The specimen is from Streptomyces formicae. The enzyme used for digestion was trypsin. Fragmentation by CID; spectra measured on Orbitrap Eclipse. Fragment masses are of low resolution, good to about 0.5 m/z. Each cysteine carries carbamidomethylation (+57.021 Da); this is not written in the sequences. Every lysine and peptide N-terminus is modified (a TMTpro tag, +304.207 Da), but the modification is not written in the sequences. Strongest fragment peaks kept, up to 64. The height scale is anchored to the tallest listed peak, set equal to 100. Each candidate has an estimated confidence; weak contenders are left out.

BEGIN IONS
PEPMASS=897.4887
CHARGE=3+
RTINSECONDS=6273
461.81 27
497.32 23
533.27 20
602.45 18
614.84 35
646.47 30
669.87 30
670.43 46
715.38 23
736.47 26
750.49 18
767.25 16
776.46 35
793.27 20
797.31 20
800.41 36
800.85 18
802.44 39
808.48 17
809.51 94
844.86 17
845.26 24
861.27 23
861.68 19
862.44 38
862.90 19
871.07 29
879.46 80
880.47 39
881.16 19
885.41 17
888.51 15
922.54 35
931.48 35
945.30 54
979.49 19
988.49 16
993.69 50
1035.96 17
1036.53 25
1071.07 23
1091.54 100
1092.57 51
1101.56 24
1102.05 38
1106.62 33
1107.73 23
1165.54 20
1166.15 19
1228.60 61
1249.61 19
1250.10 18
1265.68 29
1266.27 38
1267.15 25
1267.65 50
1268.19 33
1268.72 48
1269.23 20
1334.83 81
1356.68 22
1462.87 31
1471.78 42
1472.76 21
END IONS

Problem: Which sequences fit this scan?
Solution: LDLYLALLDQHCESLLQSVR
Confidence: near certain, 99%
Other candidates: none in contention

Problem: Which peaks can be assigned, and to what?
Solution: b(5)++ (461.81); b(6)++ (497.32); b(2) (533.27); y(5) (602.45); y(10)++ (614.84); b(3) (646.47); y(11)-H2O++ (669.87); y(6) (715.38); y(12)++ (736.47); y(13)++ (793.27); b(11)++ (800.41); y(7) (802.44); b(4) (809.51); y(15)++ (885.41); b(5) (922.54); y(8) (931.48); b(13)++ (945.30); b(14)-H2O++ (979.49); b(14)++ (988.49); b(6) (993.69); b(15)-NH3++ or b(15)-H2O++ (1036.53); y(9) (1091.54); y(9) isotope (1092.57); b(16)++ (1102.05); b(7) (1106.62); b(7) isotope (1107.73); b(17)++ (1165.54); y(10) (1228.60); b(19)-H2O++ (1249.61); b(9) (1334.83); y(11) (1356.68); b(10) (1462.87); y(12) (1471.78); y(12) isotope (1472.76)

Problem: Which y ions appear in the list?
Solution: y5, y6, y7, y8, y9, y10, y11, y12, y13 and y15.

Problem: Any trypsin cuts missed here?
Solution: Zero.

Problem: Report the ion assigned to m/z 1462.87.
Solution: m/z 1462.87 is due to b(10), that is, the first 10 residues (LDLYLALLDQ), charge 1+.